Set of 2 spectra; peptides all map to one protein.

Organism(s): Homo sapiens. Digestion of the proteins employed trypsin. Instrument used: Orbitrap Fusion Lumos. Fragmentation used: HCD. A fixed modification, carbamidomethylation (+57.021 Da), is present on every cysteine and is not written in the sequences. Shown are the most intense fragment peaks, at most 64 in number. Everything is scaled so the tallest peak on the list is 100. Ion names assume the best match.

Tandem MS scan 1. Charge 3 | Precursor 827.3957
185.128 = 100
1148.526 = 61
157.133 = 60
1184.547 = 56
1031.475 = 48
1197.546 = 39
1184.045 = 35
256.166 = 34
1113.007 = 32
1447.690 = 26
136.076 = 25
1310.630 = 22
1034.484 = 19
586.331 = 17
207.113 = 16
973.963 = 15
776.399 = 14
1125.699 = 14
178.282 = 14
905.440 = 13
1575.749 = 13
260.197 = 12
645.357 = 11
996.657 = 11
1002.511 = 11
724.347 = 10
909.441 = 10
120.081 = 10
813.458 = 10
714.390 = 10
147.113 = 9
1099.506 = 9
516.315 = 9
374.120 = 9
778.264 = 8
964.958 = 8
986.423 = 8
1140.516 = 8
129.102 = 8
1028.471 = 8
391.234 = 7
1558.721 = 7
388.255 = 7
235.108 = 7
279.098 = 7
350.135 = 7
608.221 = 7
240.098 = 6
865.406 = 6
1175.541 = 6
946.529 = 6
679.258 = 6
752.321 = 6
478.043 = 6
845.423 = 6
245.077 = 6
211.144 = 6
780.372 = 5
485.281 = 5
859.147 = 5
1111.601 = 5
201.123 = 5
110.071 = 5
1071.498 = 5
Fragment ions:
- y1 +K, 147.113
- y2 +I, 260.197
- y3 +Q, 388.255
- y4 +Q, 516.315
- y5 +E, 645.357
- y6 +M, 776.399
- y8 +EE, 1034.484
- y9 +Y, 1197.546
- y10 +L, 1310.630
- y11 +H, 1447.690
- y11(2+), 724.347
- y14(2+) +EIQ, 909.441
- y15(2+) +E, 973.963
- y16(2+) +D, 1031.475
- y17(2+) +Y, 1113.007
- y18(2+) +A, 1148.526
- y19(2+) +A, 1184.045
- b2 +IA, 185.128
- b3 +A, 256.166
- y1-H2O, 129.102
- y15-H2O(2+), 964.958
- y19-NH3(2+), 1175.541
- a2, 157.133
- int AY-CO, 207.113
- int AY, 235.108
- int DE, 245.077
- int YD, 279.098
- int AYD, 350.135
- int DEE, 374.120
- imm. H, 110.071
- imm. Y, 136.076
- y19(2+) 13C, 1184.547
Interpretation: IAAYDEEIQHLYEEMEQQIK [99%]

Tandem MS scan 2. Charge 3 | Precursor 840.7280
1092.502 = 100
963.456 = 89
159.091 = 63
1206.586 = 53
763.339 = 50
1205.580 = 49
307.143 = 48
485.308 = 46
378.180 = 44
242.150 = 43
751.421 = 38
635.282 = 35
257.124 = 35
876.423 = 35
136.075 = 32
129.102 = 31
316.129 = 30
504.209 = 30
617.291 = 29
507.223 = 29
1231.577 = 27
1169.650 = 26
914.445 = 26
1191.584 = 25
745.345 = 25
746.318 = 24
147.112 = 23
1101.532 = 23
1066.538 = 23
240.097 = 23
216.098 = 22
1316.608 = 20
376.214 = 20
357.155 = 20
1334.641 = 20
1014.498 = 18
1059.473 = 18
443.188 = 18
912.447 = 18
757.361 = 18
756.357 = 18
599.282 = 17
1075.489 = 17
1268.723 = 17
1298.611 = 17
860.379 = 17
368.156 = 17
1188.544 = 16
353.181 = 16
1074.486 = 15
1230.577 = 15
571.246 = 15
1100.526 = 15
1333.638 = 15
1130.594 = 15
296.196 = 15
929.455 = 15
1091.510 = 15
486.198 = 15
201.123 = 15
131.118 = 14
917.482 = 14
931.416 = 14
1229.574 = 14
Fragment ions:
- y1 +K, 147.112
- y2 +C, 307.143
- y3 +A, 378.180
- y4 +E, 507.223
- y5 +Q, 635.282
- y6 +Q, 763.339
- y7 +L, 876.423
- y8 +S, 963.456
- y9 +E, 1092.502
- y10 +L, 1205.580
- y11 +Q, 1333.638
- b4, 504.209
- b5 +L, 617.291
- b6 +Q, 745.345
- b7 +D, 860.379
- b8 +A, 931.416
- b9 +Q, 1059.473
- y1-H2O, 129.102
- y6-NH3, 746.318
- y9-H2O, 1074.486
- y11-NH3, 1316.608
- b3-H2O, 357.155
- b4-H2O, 486.198
- b5-H2O, 599.282
- int SL, 201.123
- int LQ, 242.150
- int QQ, 257.124
- int WE, 316.129
- int QDAQ, 443.188
- imm. W, 159.091
- y9-H2O 13C, 1075.489
- y10 13C, 1206.586
- y11 13C, 1334.641
Interpretation: TSWELQDAQQQLESLQQEACK [99%]

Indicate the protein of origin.
EF-hand calcium-binding domain-containing protein 4B (CRACR2A, Q9BSW2).

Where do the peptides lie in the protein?
IAAYDEEIQHLYEEMEQQIK (226-245), TSWELQDAQQQLESLQQEACK (322-342).

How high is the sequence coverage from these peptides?
Coverage 6% (41/731 residues).